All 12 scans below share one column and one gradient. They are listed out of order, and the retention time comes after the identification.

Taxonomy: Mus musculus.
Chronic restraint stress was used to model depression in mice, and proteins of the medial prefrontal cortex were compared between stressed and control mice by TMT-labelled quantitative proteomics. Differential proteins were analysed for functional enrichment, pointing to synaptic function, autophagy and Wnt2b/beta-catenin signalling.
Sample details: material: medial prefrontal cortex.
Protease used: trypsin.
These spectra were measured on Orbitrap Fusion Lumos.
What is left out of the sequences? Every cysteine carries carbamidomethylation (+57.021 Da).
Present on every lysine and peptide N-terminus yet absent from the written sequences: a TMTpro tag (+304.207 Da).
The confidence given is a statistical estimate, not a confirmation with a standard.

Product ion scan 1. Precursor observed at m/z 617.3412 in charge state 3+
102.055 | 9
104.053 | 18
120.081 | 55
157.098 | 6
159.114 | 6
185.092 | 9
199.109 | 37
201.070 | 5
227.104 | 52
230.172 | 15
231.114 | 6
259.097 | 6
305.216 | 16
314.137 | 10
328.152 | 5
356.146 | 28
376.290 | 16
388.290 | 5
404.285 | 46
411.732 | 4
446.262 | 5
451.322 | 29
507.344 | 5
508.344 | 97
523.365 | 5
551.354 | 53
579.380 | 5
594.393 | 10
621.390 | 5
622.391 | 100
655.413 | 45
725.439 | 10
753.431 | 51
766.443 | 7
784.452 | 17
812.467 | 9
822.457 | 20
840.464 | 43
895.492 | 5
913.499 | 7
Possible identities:
#1 VFAMSPEEFGK, 99%
Fragment annotation: y1 451.322; y2 508.344; y3 655.413; y4 784.452; y5 913.499; b1 404.285; b2 551.354; b3 622.391; b4 753.431; b5 840.464; y4-H2O 766.443; y5-H2O 895.492; b5-H2O 822.457; a1 376.290; a3 594.393; a4 725.439; a5 812.467; internal SP-CO 157.098; internal SP 185.092; internal PE-CO 199.109; internal PE 227.104; internal SPE 314.137; internal PEE 356.146; Imm-E 102.055; Imm-M 104.053; Imm-F 120.081; cleaved tag 305.216
Elution time: 49.1 minutes

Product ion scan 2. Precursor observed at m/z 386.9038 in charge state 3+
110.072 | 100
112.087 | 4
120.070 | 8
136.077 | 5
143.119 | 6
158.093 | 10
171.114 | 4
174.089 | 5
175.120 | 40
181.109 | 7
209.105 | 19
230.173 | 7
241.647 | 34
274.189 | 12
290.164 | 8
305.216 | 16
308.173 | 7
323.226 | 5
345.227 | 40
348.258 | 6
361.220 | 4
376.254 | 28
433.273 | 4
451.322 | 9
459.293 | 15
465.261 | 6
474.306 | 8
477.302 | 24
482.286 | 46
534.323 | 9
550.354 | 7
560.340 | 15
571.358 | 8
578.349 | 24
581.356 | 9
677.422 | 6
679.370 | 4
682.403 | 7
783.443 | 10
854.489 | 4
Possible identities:
#1 ATTVHAVR, 99%
Fragment annotation: y1 175.120; y2 274.189; y3 345.227; y4 482.286; y4(2+) 241.647; y5 581.356; y6 682.403; b1 376.254; b2 477.302; b3 578.349; b4 677.422; y1-NH3 158.093; y4-NH3 465.261; b2-H2O 459.293; b3-H2O 560.340; a1 348.258; a3 550.354; internal AV-CO 143.119; internal AV 171.114; internal HA-CO 181.109; internal HA 209.105; internal VHA 308.173; Imm-H 110.072; Imm-R-NH3 112.087; cleaved tag 305.216
Elution time: 19.2 minutes

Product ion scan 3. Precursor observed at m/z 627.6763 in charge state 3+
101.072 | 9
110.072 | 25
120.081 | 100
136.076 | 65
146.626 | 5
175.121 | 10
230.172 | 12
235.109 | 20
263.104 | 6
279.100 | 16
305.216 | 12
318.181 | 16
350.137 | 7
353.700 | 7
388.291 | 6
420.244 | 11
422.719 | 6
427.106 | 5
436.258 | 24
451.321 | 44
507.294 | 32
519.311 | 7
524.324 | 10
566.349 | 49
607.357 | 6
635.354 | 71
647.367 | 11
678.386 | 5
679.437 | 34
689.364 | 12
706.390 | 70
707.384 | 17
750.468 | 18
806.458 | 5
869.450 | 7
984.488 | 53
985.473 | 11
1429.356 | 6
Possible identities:
#1 MAQAYDFALDK, 99%
Fragment annotation: y1 451.321; y2 566.349; y3 679.437; y4 750.468; b1 436.258; b2 507.294; b3 635.354; b4 706.390; b5 869.450; b6 984.488; b4-NH3 689.364; a3 607.357; internal AY 235.109; internal DF 263.104; internal YD 279.100; internal AYD 350.137; Imm-Q 101.072; Imm-F 120.081; Imm-Y 136.076; cleaved tag 305.216
Elution time: 46.6 minutes

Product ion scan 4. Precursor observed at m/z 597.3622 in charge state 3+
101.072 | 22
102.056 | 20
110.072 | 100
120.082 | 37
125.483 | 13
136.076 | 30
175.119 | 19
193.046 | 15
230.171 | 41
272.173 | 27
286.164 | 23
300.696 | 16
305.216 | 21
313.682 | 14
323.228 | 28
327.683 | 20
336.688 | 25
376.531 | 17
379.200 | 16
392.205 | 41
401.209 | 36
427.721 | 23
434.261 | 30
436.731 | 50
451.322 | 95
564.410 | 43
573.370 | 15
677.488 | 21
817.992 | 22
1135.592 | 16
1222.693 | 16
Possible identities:
#1 EHTEALQLLK, 99%
Fragment annotation: y1 451.322; y2 564.410; y3 677.488; b1 434.261; b2(2+) 286.164; b3(2+) 336.688; b4(2+) 401.209; b5(2+) 436.731; b3-H2O(2+) 327.683; b4-H2O(2+) 392.205; b5-H2O(2+) 427.721; Imm-Q 101.072; Imm-E 102.056; Imm-H 110.072; cleaved tag 305.216
Elution time: 36.4 minutes

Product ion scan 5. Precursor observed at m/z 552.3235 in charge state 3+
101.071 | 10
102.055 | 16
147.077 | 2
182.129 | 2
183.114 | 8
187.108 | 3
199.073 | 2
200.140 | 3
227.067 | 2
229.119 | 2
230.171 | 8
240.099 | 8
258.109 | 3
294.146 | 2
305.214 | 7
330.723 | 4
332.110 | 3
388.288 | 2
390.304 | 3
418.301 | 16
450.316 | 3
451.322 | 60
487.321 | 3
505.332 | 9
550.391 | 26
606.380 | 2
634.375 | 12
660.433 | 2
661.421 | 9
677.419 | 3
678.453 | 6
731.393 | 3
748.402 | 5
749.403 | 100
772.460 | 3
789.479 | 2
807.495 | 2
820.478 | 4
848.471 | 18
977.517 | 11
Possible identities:
#1 LSEDVEQVK, 99%
Fragment annotation: y1 451.322; y2 550.391; y3 678.453; y4 807.495; b1 418.301; b2 505.332; b3 634.375; b4 749.403; b5 848.471; b6 977.517; y3-NH3 661.421; y4-H2O 789.479; b2-H2O 487.321; b4-H2O 731.393; a1 390.304; a3 606.380; a5 820.478; internal VE 229.119; internal EQ-H2O 240.099; internal EQ 258.109; internal SED 332.110; Imm-Q 101.071; Imm-E 102.055; cleaved tag 305.214
Elution time: 34.8 minutes

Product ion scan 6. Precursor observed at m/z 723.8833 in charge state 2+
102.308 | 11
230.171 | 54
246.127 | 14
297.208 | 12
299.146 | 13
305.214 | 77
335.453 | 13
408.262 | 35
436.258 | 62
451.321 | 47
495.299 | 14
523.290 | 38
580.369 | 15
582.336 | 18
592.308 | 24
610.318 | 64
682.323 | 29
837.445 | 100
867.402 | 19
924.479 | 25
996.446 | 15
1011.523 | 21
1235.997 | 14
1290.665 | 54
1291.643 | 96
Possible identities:
#1 MSSPCEK, 99%
Fragment annotation: y1 451.321; y2 580.369; y4 837.445; y5 924.479; y6 1011.523; b1 436.258; b2 523.290; b3 610.318; b5 867.402; b6 996.446; b3-H2O 592.308; a1 408.262; a2 495.299; cleaved tag 305.214
Elution time: 24.5 minutes

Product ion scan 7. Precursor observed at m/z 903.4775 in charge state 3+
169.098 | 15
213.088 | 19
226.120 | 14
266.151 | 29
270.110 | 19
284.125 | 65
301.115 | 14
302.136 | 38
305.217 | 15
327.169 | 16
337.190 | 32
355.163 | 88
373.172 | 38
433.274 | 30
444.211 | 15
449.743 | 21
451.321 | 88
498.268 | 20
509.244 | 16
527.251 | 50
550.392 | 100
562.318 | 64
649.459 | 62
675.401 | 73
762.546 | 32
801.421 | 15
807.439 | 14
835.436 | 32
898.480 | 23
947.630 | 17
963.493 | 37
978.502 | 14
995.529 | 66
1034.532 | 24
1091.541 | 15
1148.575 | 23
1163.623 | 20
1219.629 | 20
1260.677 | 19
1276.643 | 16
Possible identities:
#1 QELCQAGGAGPDGTDGQLVVK, 99%
Fragment annotation: y1 451.321; y2 550.392; y3 649.459; y4 762.546; y6 947.630; b1 433.274; b2 562.318; b3 675.401; b4 835.436; b5 963.493; b6 1034.532; b7 1091.541; b8 1148.575; b9 1219.629; b10 1276.643; a4 807.439; internal PD 213.088; internal AGP 226.120; internal GPD 270.110; internal DGQ 301.115; cleaved tag 305.217
Elution time: 35.9 minutes

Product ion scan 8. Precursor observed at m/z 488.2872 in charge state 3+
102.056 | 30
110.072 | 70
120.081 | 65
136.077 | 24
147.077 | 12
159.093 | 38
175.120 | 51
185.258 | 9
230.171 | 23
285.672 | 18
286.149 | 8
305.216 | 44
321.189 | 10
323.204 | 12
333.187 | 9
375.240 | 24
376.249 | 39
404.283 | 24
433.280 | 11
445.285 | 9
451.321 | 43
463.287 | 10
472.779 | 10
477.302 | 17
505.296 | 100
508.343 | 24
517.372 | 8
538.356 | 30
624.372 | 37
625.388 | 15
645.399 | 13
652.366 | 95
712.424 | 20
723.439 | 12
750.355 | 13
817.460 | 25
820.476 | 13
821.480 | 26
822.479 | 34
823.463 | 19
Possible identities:
#1 AEFVSSSK, 99%
Fragment annotation: y1 451.321; y2 538.356; y3 625.388; y4 712.424; b1 376.249; b2 505.296; b3 652.366; a2 477.302; a3 624.372; Imm-E 102.056; Imm-F 120.081; cleaved tag 305.216
Elution time: 30.2 minutes

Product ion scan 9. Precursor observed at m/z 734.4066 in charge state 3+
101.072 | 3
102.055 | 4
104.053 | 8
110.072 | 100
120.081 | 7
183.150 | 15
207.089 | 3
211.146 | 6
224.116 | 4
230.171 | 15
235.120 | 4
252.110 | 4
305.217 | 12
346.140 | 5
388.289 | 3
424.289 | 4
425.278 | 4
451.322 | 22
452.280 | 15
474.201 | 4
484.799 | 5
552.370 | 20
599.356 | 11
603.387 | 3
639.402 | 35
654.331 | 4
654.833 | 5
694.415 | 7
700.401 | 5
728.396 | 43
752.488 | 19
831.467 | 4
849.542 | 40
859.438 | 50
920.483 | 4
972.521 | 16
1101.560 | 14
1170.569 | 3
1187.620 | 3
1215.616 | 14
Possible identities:
#1 FFEMIENHPLSTK, 99%
Fragment annotation: y1 451.322; y2 552.370; y3 639.402; y4 752.488; y5 849.542; y5(2+) 425.278; b1 452.280; b2 599.356; b3 728.396; b4 859.438; b5 972.521; b6 1101.560; b7 1215.616; y6-H2O(2+) 484.799; a1 424.289; a3 700.401; a7 1187.620; internal PL-CO 183.150; internal PL 211.146; internal NH-CO 224.116; internal HP 235.120; internal NH 252.110; Imm-E 102.055; Imm-M 104.053; Imm-H 110.072; Imm-F 120.081; cleaved tag 305.217
Elution time: 49.2 minutes

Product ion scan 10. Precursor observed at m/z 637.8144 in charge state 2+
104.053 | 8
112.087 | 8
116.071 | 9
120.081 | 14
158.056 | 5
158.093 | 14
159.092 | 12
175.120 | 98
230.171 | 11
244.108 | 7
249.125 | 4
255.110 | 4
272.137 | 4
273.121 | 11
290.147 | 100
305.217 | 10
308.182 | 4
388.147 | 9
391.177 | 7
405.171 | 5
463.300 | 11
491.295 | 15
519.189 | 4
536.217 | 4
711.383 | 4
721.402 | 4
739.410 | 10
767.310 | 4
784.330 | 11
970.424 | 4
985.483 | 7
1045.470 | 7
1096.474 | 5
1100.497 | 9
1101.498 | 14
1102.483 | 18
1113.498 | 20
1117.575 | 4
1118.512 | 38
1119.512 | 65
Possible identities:
#1 WFTMDDR, 99%
Fragment annotation: y1 175.120; y2 290.147; y3 405.171; y4 536.217; y6 784.330; b1 491.295; b3 739.410; b5 985.483; b6 1100.497; y1-NH3 158.093; y2-H2O 272.137; y2-NH3 273.121; y3-NH3 388.147; y4-NH3 519.189; y6-NH3 767.310; b3-H2O 721.402; a1 463.300; internal FT 249.125; Imm-M 104.053; Imm-R-NH3 112.087; Imm-F 120.081; Imm-W 159.092; cleaved tag 305.217
Elution time: 45.9 minutes

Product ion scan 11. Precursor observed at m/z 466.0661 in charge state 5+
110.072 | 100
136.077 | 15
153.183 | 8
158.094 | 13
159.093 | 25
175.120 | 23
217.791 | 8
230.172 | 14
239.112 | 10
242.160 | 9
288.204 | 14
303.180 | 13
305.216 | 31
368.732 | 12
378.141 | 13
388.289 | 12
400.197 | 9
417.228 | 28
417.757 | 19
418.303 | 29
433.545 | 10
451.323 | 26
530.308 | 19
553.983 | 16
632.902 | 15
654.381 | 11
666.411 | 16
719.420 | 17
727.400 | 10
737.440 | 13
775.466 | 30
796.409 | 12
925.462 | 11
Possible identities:
#1 IWDKLHEEHINAGR, 99%
Fragment annotation: y1 175.120; y3 303.180; y4 417.228; y5 530.308; y7 796.409; y8 925.462; b1 418.303; b3 719.420; b5(2+) 632.902; b8(3+) 553.983; y1-NH3 158.094; y4-NH3 400.197; Imm-H 110.072; Imm-W 159.093; cleaved tag 305.216
Elution time: 35.1 minutes

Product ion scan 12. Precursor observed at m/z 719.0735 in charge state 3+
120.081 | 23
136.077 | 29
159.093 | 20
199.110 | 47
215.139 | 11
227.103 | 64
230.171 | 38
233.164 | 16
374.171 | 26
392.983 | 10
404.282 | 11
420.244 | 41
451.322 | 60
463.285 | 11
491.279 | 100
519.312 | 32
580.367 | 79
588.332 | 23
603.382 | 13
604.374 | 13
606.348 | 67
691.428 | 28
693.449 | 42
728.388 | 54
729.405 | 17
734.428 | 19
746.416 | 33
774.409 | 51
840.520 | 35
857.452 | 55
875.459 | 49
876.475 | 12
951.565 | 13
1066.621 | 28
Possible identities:
#1 DAPWTLTPEFLEK, 99%
Fragment annotation: y1 451.322; y2 580.367; y3 693.449; y4 840.520; y6 1066.621; b1 420.244; b2 491.279; b3 588.332; b4 774.409; b5 875.459; y5-H2O 951.565; b5-H2O 857.452; a2 463.285; a4 746.416; internal TP 199.110; internal TL 215.139; internal PE 227.103; internal PEF 374.171; Imm-F 120.081; Imm-W 159.093
Elution time: 55.5 minutes